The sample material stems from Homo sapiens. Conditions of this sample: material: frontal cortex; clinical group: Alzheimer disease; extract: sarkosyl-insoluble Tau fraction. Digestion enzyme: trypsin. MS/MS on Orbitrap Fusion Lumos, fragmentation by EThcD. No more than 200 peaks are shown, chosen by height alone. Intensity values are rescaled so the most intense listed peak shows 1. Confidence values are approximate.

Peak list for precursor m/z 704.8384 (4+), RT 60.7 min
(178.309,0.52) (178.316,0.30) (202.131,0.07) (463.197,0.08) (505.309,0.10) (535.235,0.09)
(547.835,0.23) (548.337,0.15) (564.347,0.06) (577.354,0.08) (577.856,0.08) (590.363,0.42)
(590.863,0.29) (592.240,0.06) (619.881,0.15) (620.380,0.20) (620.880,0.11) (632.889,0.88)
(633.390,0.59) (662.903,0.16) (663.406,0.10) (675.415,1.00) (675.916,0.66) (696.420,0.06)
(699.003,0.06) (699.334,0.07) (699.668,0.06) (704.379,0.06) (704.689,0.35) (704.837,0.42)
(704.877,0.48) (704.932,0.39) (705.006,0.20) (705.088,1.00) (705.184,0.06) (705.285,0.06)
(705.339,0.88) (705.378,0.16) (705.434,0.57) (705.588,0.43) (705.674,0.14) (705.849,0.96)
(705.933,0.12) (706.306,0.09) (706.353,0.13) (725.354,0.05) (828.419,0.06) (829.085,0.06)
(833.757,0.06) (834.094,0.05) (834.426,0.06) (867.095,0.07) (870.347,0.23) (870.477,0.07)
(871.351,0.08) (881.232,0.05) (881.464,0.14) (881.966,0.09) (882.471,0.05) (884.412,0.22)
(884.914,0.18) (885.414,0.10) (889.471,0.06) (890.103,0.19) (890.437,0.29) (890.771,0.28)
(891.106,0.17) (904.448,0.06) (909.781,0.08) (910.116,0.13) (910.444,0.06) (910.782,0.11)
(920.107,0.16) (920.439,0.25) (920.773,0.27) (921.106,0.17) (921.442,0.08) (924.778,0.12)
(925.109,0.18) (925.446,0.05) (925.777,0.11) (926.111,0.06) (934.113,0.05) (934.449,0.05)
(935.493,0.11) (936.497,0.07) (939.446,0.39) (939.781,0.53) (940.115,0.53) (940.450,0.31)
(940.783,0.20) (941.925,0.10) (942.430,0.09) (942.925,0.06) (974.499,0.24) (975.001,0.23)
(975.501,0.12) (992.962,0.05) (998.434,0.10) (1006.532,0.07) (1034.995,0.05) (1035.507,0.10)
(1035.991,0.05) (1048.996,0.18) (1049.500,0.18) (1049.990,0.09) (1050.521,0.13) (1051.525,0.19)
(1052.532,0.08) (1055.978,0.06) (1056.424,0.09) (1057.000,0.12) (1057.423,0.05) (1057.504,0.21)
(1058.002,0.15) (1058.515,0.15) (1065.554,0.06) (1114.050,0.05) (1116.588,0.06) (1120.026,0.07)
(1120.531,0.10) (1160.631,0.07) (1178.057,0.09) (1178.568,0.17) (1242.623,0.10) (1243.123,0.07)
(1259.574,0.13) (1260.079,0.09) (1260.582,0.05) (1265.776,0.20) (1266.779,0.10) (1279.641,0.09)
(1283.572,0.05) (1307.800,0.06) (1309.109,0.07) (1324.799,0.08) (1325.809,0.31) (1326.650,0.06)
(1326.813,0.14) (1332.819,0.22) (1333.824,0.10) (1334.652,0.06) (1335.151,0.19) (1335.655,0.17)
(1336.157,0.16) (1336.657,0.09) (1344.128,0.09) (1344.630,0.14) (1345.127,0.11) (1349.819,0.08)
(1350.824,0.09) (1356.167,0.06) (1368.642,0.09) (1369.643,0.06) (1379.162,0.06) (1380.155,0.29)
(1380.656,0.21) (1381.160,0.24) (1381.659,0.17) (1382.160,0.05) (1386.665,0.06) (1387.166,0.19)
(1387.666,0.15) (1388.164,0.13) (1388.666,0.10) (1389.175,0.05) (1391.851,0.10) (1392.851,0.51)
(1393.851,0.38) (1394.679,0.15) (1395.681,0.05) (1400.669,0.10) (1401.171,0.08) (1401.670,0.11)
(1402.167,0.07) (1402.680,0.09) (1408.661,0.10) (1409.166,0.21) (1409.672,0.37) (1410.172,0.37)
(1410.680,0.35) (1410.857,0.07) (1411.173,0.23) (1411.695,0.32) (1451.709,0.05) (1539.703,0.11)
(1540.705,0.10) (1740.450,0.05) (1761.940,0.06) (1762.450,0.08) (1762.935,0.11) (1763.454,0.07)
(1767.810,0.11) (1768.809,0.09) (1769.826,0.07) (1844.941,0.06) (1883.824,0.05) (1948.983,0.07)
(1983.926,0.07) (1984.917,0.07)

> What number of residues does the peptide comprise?
Its length is 23 residues.

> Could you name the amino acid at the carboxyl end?
That is lysine (K).

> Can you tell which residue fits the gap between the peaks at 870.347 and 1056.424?
The match is tryptophan (W): gap 186.077, residue mass 186.079.

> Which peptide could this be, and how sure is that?
(ac)-C(cam)DKEFMWALKNGDLDEVKDYVAK
Confidence: 85%
Also possible: C(cam)DK(ac)EFMWALKNGDLDEVKDYVAK [10%]

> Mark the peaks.
889.47  y(16)^2
833.76  y(21)^3
202.13  z(2)
1050.52  z(9)
725.35  z(13)^2
881.46  z(16)^2
974.50  z(17)^2
828.42  z(21)^3
463.20  c(3)
592.24  c(4)
870.35  c(6)
1056.42  c(7)
1368.64  c(10)
1539.70  c(12)
1767.81  c(14)
884.41  c(14)^2
941.93  c(15)^2
1055.98  c(17)^2
1120.03  c(18)^2
1344.13  c(22)^2
1334.65  y(12)-NH3
936.50  z(8)+H
1051.53  z(9)+H
1279.64  z(11)+H
1336.66  z(12)+H
704.84  p^4
939.45  p^3
1408.66  p^2
834.09  y(21)^3 13C
834.43  y(21)^3 13C2
871.35  c(6) 13C
881.97  z(16)^2 13C
882.47  z(16)^2 13C2
884.91  c(14)^2 13C
885.41  c(14)^2 13C2
939.78  p^3 13C
940.12  p^3 13C2
940.45  p^3 13C3
942.43  c(15)^2 13C
942.93  c(15)^2 13C2
975.00  z(17)^2 13C
975.50  z(17)^2 13C2
1052.53  z(9)+H 13C
1057.42  c(7) 13C
1120.53  c(18)^2 13C
1344.63  c(22)^2 13C
1345.13  c(22)^2 13C2
1369.64  c(10) 13C
1409.17  p^2 13C
1409.67  p^2 13C2
1410.17  p^2 13C3
1540.71  c(12) 13C
1768.81  c(14) 13C
1769.83  c(14) 13C2